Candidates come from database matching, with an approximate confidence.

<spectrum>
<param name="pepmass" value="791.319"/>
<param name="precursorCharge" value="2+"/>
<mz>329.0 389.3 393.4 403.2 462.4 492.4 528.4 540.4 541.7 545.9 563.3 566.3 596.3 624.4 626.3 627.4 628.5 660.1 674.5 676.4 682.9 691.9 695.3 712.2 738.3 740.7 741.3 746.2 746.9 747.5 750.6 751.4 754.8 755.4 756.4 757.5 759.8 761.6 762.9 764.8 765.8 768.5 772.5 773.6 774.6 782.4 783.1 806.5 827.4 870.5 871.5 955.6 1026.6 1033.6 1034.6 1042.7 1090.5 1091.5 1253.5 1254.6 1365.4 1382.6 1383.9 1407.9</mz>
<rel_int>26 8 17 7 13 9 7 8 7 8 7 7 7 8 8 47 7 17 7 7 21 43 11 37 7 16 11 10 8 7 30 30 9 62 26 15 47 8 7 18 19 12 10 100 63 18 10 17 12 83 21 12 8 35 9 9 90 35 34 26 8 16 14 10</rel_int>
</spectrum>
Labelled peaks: 393.4 [y3 +M[Oxidation]AR], 540.4 [y4 +M[Oxidation]], 627.4 [y5 +S], 755.4 [y6 +Q], 870.5 [y7 +D], 1033.6 [y8 +Y], 1090.5 [y9 +G], 545.9 [y9^2], 1253.5 [y10 +Y], 1382.6 [y11 +E], 691.9 [y11^2], 329.0 [b3 +AQE], 492.4 [b4 +Y], 712.2 [b6 +GY], 827.4 [b7 +D], 955.6 [b8 +Q], 1042.7 [b9 +S], 738.3 [y6-17], 682.9 [y11-18^2], 746.9 [y12-18^2], 695.3 [b6-17], 782.4 [precursor-18^2], 628.5 [y5+i], 756.4 [y6+i], 871.5 [y7+i], 1034.6 [y8+i], 1091.5 [y9+i], 1254.6 [y10+i]
Best candidate: AQEYGYDQSM[Oxidation]M[Oxidation]AR
Probability: 99%
Monoisotopic mass: 1580.6235 Da
Share of listed intensity explained: 56%
Bond coverage: 9 of 12
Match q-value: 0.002
Neutral mass: 1580.623 Da
Order not shown by the fragments: A1-Q2, M11-R13

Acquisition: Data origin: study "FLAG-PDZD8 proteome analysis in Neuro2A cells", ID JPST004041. Sampled organism(s): Mus musculus. Experimental condition: strain: Neuro2A; material: cells; extract: anti-FLAG immunoprecipitate, SDS-PAGE. Digested with trypsin. Source instrument: LTQ Orbitrap. Fragment m/z values are accurate only to about 0.5.